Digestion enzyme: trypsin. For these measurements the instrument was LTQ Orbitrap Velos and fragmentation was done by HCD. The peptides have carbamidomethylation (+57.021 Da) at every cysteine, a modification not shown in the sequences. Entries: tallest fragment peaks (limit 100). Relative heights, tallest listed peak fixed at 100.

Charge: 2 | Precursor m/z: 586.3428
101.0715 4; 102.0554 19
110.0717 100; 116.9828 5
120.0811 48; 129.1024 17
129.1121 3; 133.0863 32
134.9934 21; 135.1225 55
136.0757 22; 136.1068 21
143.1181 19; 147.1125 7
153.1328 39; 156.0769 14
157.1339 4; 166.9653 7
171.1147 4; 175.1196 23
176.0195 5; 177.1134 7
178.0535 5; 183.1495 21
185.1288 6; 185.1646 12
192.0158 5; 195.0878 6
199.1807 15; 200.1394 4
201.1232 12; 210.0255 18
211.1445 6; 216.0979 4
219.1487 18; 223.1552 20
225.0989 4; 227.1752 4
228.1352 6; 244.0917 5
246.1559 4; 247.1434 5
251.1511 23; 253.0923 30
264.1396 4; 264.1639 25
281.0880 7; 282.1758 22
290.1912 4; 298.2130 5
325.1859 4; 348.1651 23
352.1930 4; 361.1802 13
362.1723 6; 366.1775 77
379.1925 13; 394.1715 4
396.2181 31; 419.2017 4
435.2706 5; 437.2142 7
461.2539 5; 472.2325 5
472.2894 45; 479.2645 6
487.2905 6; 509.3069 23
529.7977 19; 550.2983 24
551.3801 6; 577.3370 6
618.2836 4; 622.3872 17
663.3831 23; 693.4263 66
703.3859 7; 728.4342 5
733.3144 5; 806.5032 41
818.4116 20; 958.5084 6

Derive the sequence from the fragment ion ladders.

Precursor at m/z 586.3428 and 2+, hence neutral mass 1170.671 Da.

y ladder, starting at 19.018 for water plus a proton, read from the C-terminus:
y1 153.1328: +134.1150 = K(+6.02)
y2 282.1758: +129.0430 = E
y3 396.2181: +114.0423 = N
y4 509.3069: +113.0888 = L/I
y5 622.3872: +113.0803 = L/I
y6 693.4263: +71.0391 = A
y7 806.5032: +113.0769 = L/I
What is left from the last y ion to MH+: 365.18 = an open gap

b ions: N-terminus first, starting mass one proton (1.007):
b? 366.1775: +365.1702 = an open gap
b? 479.2645: +113.0870 = L/I
b? 550.2983: +71.0338 = A
b? 663.3831: +113.0848 = L/I

Together the steps give [gap 365.1702]LALLNEK(+6), with each open stretch written as its mass. Each L may be isoleucine.

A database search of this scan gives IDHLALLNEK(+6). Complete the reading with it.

Gap 365.1702 -> IDH (365.170)
Calculated mass 1170.670 Da; observed 1170.671 Da.

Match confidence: near certain, 99%
Matched peaks:
imm E: 102.06
imm H: 110.07
y1-H2O+: 135.12
y1-NH3+: 136.11
y1+: 153.13
int. LA-CO: 157.13
int. LA: 185.13
int. LL-CO: 199.18
int. LN-CO: 200.14
a2+: 201.12
int. NE-CO: 216.10
int. HL-CO: 223.16
int. DH-CO: 225.10
int. LL: 227.18
int. LN: 228.14
int. NE: 244.09
int. HL: 251.15
int. DH: 253.09
y2-H2O+: 264.16
y2+: 282.18
int. LAL: 298.21
b3-H2O+: 348.17
b3+: 366.18
y3-NH3+: 379.19
y3+: 396.22
int. HLAL: 435.27
int. DHLA: 437.21
b4-H2O+: 461.25
y8++: 472.29
b4+: 479.26
y4+: 509.31
y9++: 529.80
b5+: 550.30
p-H2O++: 577.34
y5+: 622.39
b6+: 663.38
y6+: 693.43
y7+: 806.50